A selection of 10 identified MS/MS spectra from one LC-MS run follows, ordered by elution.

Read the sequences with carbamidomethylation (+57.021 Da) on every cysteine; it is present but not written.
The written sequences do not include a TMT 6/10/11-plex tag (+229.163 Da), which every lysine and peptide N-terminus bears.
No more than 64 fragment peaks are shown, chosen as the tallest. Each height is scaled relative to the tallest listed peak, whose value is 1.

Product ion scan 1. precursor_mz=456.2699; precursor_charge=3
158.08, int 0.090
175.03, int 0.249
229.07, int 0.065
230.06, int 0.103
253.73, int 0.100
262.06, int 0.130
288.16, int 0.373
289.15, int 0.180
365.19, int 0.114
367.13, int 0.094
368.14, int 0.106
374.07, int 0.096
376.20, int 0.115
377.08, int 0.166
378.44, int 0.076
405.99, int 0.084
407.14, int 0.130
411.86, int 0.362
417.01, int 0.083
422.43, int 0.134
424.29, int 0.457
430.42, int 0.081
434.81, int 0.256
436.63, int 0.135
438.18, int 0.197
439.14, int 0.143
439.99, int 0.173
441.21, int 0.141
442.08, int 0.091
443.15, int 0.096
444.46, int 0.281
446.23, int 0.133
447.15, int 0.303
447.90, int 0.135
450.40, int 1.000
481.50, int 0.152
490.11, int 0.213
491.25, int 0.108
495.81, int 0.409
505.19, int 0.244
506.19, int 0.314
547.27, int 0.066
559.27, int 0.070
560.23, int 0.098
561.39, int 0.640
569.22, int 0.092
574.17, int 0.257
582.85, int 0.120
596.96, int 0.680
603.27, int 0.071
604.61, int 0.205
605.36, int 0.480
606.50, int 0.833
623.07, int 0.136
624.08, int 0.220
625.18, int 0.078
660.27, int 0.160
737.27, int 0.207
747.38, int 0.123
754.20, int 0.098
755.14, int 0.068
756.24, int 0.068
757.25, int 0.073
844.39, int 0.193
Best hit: HRPSGLIMAR
Confidence in the match: 99%
Share of listed intensity explained: 36% | Bond coverage: 8 of 9 | Measured neutral mass: 1365.788 Da
Assigned peaks:
y1	175.03
y2-NH3	229.07
b2(2+)	262.06
b1	367.13
y3	377.08
prec-H2O(3+)	450.40
y4	490.11
b7(2+)	495.81
b2-H2O	505.19
b2-NH3	506.19
b8(2+)	561.39
b9(2+)	596.96
y6	660.27
y7	747.38
y8	844.39

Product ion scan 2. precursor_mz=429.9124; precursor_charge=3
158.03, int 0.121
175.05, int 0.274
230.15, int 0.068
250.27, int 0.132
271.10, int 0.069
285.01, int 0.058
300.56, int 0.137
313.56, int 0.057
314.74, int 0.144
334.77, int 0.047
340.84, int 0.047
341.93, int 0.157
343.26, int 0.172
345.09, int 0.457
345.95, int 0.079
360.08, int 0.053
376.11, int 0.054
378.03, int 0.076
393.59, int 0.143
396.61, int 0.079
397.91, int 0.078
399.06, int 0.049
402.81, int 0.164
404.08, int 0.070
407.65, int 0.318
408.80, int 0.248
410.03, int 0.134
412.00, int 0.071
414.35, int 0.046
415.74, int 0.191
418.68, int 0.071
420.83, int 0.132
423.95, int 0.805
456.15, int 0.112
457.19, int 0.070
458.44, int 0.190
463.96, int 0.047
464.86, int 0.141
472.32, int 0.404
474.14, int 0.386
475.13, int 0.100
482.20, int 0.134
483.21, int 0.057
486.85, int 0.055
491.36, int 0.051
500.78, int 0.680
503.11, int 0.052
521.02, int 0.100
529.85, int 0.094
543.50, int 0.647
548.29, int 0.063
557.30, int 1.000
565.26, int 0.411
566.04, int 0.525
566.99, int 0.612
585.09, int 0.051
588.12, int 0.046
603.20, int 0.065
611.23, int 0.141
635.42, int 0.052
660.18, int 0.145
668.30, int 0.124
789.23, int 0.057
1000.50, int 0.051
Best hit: LREGEEGLR
Confidence in the match: 99%
Share of listed intensity explained: 52% | Bond coverage: 7 of 8 | Measured neutral mass: 1286.715 Da
Assigned peaks:
y1-NH3	158.03
y1	175.05
b2(2+)	250.27
y2-NH3	271.10
b3(2+)	314.74
b4(2+) or b1	343.26
y3	345.09
b5(2+)	407.65
prec-H2O(3+)	423.95
y4-H2O	456.15
b6(2+)	472.32
y4	474.14
y4 isotope	475.13
b2-NH3	482.20
b2-NH3 isotope	483.21
b7(2+)	500.78
b8-H2O(2+)	548.29
b8(2+)	557.30
y5	603.20
b3-NH3	611.23
y6	660.18
b4-NH3	668.30
y7	789.23
b7	1000.50

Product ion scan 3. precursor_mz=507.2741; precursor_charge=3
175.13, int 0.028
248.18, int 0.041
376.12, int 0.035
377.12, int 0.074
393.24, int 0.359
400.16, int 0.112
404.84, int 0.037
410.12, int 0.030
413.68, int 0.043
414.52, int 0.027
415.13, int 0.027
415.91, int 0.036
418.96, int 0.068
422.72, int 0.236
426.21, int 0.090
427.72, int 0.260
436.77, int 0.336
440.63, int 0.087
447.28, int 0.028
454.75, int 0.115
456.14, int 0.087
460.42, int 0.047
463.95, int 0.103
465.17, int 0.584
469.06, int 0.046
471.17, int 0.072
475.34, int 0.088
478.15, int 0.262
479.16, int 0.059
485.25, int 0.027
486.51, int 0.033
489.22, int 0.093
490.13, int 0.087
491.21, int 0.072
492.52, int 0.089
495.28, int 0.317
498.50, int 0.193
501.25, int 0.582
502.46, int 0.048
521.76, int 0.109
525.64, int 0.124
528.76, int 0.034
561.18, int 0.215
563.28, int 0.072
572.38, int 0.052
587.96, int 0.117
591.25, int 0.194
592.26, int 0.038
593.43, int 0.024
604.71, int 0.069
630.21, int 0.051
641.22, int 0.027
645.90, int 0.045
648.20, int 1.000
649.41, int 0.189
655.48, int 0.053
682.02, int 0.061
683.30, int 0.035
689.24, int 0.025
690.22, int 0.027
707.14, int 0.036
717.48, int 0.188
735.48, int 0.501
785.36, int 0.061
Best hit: SFPSSHGLTTTR
Confidence in the match: 99%
Share of listed intensity explained: 52% | Bond coverage: 7 of 11 | Measured neutral mass: 1518.800 Da
Assigned peaks:
y1	175.13
y3	377.12
y7(2+)	393.24
b6-H2O(2+) or y8-H2O(2+)	427.72
y8(2+) or b6(2+)	436.77
b7-H2O(2+)	456.14
b7(2+)	465.17
y4	478.15
y4 isotope	479.16
prec-H2O(3+)	501.25
b8(2+)	521.76
y10(2+)	528.76
b3	561.18
b9(2+)	572.38
y5	591.25
y5 isotope	592.26
y6 or b4	648.20
y7	785.36

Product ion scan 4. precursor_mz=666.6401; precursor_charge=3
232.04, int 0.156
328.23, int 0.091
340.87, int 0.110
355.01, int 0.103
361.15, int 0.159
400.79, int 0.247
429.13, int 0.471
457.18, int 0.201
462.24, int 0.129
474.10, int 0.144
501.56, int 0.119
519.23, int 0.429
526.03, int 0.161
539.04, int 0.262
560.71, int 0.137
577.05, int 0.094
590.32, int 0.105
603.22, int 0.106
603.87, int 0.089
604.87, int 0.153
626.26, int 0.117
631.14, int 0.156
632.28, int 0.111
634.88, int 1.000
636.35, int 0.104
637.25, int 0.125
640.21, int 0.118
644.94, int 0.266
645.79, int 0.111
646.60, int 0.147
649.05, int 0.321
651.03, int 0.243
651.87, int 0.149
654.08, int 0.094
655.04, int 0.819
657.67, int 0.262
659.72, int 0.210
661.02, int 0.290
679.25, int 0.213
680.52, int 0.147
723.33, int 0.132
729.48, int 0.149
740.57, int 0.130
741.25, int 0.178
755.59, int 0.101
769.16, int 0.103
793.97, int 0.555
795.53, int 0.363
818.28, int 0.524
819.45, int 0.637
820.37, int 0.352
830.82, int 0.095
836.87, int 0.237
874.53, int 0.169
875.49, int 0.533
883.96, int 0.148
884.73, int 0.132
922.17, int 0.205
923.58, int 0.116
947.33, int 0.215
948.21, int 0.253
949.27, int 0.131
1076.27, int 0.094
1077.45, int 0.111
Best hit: LNPTYEEQDCGTEGR
Confidence in the match: 99%
Share of listed intensity explained: 36% | Bond coverage: 10 of 14 | Protein: SH2 domain-containing protein 5 (Sh2d5, Q8JZW5) | Measured neutral mass: 1996.898 Da
Assigned peaks:
y2	232.04
y3	361.15
a2	429.13
b2	457.18
y5	519.23
y9(2+)	526.03
b4-H2O	637.25
b4	655.04
y6	679.25
y7	793.97
b5	818.28
b12(2+)	819.45
b13(2+)	883.96
y8	922.17
b6	947.33
b7	1076.27

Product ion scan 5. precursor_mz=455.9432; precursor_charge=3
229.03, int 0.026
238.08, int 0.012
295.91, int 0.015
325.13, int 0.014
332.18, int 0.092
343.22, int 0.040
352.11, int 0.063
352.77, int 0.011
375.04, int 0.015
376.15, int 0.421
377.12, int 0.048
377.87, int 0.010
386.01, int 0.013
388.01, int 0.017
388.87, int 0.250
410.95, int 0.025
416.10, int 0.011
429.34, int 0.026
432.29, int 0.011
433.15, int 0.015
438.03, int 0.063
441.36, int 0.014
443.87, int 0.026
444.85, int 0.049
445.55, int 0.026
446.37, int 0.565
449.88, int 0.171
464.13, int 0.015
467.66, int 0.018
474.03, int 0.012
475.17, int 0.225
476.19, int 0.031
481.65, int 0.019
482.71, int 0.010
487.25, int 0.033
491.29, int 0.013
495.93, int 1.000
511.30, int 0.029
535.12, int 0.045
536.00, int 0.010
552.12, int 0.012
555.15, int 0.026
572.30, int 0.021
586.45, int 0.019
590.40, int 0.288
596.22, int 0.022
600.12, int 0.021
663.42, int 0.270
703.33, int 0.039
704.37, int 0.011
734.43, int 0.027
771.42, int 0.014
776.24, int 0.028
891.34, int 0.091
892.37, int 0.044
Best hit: YAAQLDVK
Confidence in the match: 99%
Share of listed intensity explained: 84% | Bond coverage: 5 of 7 | Measured neutral mass: 1364.808 Da
Assigned peaks:
b4(2+)	332.18
y4(2+)	352.11
y1	376.15
y1 isotope	377.12
b5(2+)	388.87
b6(2+)	446.37
prec-H2O(3+)	449.88
y2	475.17
y2 isotope	476.19
b7(2+)	495.93
b3	535.12
b3 isotope	536.00
y3-H2O	572.30
y3	590.40
b4	663.42
y4	703.33
y4 isotope	704.37
b5	776.24
b6	891.34
b6 isotope	892.37

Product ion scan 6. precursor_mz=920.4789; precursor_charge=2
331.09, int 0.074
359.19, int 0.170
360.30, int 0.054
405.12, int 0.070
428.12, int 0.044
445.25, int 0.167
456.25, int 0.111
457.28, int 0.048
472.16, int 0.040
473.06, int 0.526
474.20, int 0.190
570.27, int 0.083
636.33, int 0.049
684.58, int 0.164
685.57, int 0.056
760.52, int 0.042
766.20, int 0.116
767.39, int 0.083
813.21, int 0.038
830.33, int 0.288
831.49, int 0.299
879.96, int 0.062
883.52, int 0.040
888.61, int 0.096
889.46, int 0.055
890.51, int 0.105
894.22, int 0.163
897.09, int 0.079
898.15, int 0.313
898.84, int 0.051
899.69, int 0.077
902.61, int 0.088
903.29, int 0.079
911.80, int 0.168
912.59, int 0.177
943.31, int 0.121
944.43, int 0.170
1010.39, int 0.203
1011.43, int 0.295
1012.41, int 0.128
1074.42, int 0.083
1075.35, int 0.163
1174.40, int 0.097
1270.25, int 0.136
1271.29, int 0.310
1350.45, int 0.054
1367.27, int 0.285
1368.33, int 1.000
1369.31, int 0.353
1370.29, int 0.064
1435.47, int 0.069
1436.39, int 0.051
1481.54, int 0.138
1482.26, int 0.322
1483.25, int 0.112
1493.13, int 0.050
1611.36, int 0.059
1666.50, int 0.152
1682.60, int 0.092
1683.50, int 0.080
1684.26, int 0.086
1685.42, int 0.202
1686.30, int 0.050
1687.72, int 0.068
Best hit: ENPPVMLPAQETER
Confidence in the match: 99%
Share of listed intensity explained: 33% | Bond coverage: 7 of 13 | Protein: Chaperone Ric-8A (Ric8a, Q3TIR3) | Measured neutral mass: 1838.943 Da
Assigned peaks:
a1	331.09
b1	359.19
b1 isotope	360.30
y3	405.12
a2	445.25
b2-NH3	456.25
y8(2+)	472.16
b2	473.06
b2 isotope	474.20
b3	570.27
y12(2+)	684.58
b5	766.20
y7-NH3	813.21
y7	830.33
b6	897.09
y8	943.31
b7	1010.39
y9	1074.42
y11	1270.25
y12-NH3	1350.45
b11	1435.47
b11 isotope	1436.39
y13	1481.54

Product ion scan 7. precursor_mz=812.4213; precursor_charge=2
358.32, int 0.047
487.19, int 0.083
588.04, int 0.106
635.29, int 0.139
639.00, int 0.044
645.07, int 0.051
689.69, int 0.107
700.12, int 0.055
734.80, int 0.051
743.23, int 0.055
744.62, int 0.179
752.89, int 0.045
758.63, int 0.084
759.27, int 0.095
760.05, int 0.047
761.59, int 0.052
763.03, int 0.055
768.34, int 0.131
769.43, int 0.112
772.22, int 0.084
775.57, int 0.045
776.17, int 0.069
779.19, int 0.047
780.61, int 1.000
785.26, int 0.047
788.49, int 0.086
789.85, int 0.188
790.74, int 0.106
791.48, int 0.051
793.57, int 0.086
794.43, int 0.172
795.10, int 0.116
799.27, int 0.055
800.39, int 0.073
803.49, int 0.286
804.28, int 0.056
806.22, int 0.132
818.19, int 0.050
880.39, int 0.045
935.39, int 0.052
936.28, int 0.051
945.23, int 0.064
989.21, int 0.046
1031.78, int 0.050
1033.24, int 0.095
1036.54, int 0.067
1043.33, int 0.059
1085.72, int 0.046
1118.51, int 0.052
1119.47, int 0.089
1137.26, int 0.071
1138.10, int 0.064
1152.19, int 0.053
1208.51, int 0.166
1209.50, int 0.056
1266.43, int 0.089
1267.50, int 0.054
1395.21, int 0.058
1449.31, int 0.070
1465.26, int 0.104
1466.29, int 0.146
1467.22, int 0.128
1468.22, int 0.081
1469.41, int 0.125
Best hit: WATTEPQFTASR
Confidence in the match: 99%
Share of listed intensity explained: 19% | Bond coverage: 6 of 11 | Protein: 5-cytosine rRNA methyltransferase NSUN4 (Nsun4, Q9CZ57) | Measured neutral mass: 1622.828 Da
Assigned peaks:
b2	487.19
b3	588.04
b5-H2O	800.39
prec-H2O(2+)	803.49
y7	806.22
b5	818.19
y8	935.39
y9	1036.54
b7	1043.33
y10-H2O	1119.47
y11	1208.51
y11 isotope	1209.50

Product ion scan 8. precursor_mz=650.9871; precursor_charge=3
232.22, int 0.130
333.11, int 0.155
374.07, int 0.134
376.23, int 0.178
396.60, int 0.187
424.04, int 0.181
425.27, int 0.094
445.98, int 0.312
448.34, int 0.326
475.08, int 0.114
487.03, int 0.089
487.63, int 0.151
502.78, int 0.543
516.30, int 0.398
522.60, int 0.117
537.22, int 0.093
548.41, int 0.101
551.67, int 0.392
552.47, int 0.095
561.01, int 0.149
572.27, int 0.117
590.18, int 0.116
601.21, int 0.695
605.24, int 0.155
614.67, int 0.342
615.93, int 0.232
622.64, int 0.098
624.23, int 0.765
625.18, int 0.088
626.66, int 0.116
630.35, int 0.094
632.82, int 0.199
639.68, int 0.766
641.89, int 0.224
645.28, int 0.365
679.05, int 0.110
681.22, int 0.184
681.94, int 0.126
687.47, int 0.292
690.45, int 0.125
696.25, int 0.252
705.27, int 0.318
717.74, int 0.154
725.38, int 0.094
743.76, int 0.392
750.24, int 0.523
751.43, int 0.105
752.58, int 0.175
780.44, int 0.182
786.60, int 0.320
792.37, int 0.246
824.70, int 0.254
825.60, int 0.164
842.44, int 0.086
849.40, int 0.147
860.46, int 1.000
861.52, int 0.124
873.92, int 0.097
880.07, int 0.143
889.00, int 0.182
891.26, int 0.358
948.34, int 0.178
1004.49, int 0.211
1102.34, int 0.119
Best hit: IIQEEMEVCSEAAGR
Confidence in the match: 99%
Share of listed intensity explained: 30% | Bond coverage: 7 of 14 | Protein: Protein prenyltransferase alpha subunit repeat containing 1 (Ptar1, A0A494B9V8) | Measured neutral mass: 1949.939 Da
Assigned peaks:
y2	232.22
y4	374.07
b7(2+)	551.67
y6-H2O	572.27
y6	590.18
b8(2+)	601.21
prec-H2O(3+)	645.28
b9(2+)	681.22
y7	750.24
y7 isotope	751.43
b11-H2O(2+)	780.44
b5	842.44
y8	849.40
b13(2+)	860.46
b14-H2O(2+)	880.07
b14(2+)	889.00

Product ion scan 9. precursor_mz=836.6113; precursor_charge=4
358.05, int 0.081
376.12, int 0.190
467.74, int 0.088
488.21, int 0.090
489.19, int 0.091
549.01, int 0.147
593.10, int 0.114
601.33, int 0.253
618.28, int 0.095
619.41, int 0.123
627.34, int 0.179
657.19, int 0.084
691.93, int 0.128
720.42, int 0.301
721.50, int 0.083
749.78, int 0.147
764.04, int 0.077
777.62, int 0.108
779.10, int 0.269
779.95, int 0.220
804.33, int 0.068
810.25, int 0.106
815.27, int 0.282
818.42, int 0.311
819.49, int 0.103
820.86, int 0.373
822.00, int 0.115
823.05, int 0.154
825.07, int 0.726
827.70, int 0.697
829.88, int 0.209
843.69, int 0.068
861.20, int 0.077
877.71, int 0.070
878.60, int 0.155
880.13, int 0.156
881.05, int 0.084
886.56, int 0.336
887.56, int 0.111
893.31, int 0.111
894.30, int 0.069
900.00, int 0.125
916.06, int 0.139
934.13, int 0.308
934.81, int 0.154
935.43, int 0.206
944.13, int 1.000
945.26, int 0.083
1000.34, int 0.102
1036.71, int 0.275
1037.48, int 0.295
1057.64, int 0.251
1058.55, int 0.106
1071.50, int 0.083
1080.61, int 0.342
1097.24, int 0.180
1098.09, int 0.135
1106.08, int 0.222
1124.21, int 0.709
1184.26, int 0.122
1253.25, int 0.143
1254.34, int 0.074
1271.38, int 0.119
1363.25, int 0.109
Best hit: QCGEDDYSSWDLTDLQGDHCIMGQQR
Confidence in the match: 99%
Share of listed intensity explained: 38% | Bond coverage: 10 of 25 | Protein: VPS10 domain-containing receptor SorCS2 (Sorcs2, Q9EPR5) | Measured neutral mass: 3342.416 Da
Assigned peaks:
b1	358.05
y4	488.21
y5-H2O or y10(2+)	601.33
y5	619.41
y17(3+)	691.93
y19(3+)	749.78
y20(3+)	804.33
y14-H2O(2+)	820.86
y14(2+)	829.88
b12(2+)	843.69
y15(2+)	886.56
b6	934.13
y16(2+)	944.13
y18(2+)	1080.61
b7	1097.24
b7 isotope	1098.09
y19(2+)	1124.21
b9	1271.38
b21(2+)	1363.25

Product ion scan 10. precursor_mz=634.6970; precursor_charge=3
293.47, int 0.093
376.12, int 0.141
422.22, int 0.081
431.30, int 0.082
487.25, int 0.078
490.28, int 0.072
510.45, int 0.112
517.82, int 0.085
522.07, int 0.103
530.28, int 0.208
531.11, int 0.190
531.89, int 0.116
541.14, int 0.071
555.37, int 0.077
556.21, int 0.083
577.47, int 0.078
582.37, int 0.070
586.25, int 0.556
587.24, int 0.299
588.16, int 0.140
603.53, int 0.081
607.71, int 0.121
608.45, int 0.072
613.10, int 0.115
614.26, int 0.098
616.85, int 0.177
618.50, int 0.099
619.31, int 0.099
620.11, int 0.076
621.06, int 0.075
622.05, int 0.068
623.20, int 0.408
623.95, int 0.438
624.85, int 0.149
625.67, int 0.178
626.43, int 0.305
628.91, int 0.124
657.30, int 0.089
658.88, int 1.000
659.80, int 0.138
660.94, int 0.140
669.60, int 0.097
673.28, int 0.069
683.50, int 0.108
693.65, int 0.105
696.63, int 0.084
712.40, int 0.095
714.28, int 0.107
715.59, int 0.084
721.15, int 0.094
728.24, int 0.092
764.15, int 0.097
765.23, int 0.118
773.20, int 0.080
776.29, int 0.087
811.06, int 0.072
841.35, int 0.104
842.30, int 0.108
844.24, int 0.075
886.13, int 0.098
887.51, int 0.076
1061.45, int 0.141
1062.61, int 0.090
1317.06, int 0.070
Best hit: EWEVLSSQGAPLK
Confidence in the match: 90%
Share of listed intensity explained: 31% | Bond coverage: 7 of 12 | Protein: Coiled-coil domain-containing protein 141 (Ccdc141, E9Q8Q6) | Measured neutral mass: 1901.069 Da
Assigned peaks:
y1	376.12
y6(2+)	422.22
b6(2+)	487.25
y3	586.25
b9(2+)	623.20
prec-H2O(3+)	628.91
y4	657.30
b10(2+)	658.88
y5	714.28
b4	773.20
y6	842.30

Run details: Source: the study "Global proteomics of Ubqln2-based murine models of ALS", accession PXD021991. The study covers Homo sapiens and Mus musculus. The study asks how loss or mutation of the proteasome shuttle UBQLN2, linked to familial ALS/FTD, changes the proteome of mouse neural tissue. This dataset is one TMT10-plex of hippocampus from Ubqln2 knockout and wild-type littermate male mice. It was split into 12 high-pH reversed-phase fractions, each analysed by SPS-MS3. Sample details: material: hippocampus; tmt channels: Ubqln2 knockout and wild type littermates mixed; method: TMT10-plex SPS-MS3, Orbitrap Fusion; fraction: 8. Peptides were generated by digestion with trypsin. Fragmentation mode: CID. Fragments were measured at unit resolution, so match them within 0.5 m/z.